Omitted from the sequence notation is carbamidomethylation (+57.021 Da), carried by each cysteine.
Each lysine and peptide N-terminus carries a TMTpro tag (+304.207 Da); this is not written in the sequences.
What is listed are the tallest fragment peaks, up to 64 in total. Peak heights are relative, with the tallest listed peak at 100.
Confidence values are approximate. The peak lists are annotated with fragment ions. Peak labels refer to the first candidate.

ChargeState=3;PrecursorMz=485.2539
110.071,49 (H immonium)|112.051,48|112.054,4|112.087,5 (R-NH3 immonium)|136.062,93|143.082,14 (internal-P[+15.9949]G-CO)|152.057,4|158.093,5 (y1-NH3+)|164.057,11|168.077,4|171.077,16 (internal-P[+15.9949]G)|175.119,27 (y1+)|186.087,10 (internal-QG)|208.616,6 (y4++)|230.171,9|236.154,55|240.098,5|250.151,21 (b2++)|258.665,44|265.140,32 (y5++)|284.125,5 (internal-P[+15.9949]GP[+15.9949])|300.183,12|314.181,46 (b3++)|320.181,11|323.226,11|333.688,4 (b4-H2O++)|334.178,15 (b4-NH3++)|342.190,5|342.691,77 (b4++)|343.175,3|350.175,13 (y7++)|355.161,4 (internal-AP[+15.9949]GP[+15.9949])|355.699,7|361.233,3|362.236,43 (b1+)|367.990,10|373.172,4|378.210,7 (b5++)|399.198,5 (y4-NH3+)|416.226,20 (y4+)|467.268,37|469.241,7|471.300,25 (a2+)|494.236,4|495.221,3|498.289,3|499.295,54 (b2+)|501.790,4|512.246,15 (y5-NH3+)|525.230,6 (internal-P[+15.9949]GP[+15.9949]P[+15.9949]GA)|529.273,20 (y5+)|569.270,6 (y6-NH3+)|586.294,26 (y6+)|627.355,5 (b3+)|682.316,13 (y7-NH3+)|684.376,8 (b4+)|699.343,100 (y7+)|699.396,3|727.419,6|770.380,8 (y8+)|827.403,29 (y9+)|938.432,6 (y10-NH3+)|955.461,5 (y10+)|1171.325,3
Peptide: GHQGAP[+15.9949]GP[+15.9949]P[+15.9949]GAR (prob. 75%)

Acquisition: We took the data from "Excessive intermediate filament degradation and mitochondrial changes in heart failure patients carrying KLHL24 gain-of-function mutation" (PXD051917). The analysed material came from Homo sapiens. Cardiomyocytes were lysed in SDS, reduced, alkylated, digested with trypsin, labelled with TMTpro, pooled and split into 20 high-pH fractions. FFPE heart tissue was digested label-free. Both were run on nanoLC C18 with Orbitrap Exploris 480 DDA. The peptides result from digestion with trypsin. The instrument was Orbitrap Exploris 480, and the fragmentation method was HCD.